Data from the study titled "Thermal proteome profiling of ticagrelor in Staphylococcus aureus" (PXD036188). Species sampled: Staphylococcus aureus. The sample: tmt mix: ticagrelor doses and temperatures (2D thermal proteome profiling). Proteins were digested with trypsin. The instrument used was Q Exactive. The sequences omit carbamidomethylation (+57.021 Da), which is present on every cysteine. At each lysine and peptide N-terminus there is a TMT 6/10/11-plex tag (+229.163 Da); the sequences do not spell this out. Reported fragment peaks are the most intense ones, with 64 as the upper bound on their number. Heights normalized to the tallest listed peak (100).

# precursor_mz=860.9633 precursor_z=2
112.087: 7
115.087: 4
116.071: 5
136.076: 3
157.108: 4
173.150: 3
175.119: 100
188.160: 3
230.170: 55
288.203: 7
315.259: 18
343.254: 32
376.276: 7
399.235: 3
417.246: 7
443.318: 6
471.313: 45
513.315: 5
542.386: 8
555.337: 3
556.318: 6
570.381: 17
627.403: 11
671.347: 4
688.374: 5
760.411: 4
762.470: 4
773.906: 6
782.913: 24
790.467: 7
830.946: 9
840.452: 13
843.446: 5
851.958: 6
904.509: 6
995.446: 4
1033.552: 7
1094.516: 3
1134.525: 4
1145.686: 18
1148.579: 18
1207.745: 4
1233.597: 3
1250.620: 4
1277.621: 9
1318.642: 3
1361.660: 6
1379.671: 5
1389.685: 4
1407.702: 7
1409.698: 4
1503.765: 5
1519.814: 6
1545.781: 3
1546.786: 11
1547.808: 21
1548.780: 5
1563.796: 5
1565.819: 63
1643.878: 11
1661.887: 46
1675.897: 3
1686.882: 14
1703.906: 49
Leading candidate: LQVGYNEDEIRR
Chance of being right: 0.99
Other candidates: n/a
Elemental formula: C71[13C]4H122N21[15N]O24
Precursor error: +0.8 ppm
Source protein: Global transcriptional regulator Spx (spx, P60378)
Order not fixed by the main ion series: I10-R11
Peaks accounted for: 175.119 = y1, 230.170 = whole tag, 471.313 = b2, 343.254 = b1, 1148.579 = b8, 315.259 = a1, 570.381 = b3, 627.403 = b4, 1277.621 = b9, 542.386 = a3, 112.087 = immonium R-NH3, 790.467 = b5, 1033.552 = b7, 443.318 = a2, 851.958 = prec-H2O++, 556.318 = y4-NH3, 773.906 = b11++, 904.509 = b6, 688.374 = y5, 1134.525 = y9-NH3, 1250.620 = y10, 157.108 = y1-H2O, 762.470 = a5, 671.347 = y5-NH3, 1233.597 = y10-NH3, 1094.516 = y8, 555.337 = y4-H2O, 136.076 = immonium Y, 399.235 = int(EIR)